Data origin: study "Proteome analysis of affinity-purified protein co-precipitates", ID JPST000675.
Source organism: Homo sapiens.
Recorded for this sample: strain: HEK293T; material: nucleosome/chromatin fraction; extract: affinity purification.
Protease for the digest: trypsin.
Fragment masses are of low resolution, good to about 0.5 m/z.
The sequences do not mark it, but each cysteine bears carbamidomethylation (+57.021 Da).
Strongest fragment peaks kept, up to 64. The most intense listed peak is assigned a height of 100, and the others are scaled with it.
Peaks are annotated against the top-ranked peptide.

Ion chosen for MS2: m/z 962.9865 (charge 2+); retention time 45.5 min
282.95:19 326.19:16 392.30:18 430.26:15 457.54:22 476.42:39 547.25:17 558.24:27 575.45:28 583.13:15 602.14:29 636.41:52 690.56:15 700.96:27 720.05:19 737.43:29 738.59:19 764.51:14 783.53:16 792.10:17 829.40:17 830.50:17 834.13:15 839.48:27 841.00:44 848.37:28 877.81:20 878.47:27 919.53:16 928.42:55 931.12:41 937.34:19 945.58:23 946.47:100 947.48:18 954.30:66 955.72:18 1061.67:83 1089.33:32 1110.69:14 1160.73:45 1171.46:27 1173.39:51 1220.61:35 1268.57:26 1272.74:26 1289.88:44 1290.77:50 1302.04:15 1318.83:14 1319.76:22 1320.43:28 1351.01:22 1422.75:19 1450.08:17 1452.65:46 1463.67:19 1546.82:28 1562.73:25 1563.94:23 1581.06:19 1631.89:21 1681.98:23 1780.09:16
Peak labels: 476.42 [y4+], 575.45 [y5+ +V], 690.56 [y6+ +D], 946.47 [y8+ +QK], 1289.88 [y11+ +TQN], 1452.65 [y12+ +Y], 841.00 [y14++ +VE], 636.41 [b5+], 737.43 [b6+ +T], 1562.73 [b13+], 1272.74 [y11-NH3+], 326.19 [b3-H2O+], 848.37 [b7-NH3+], 1631.89 [b14-H2O+], 954.30 [prec-H2O++], 947.48 [y8+ isotope]
Ranked matches:
1) MLVEYTQNQKDVLSEK (99%)
Theoretical neutral mass: 1923.9612 Da; Matched intensity: 33%; Bonds covered: 9 of 15; Protein's organism: Homo sapiens; Neutral mass: 1923.958 Da; Order taken from the database: M1-L2, V3-E4, Q7-N8, Q9-K10, S14-K16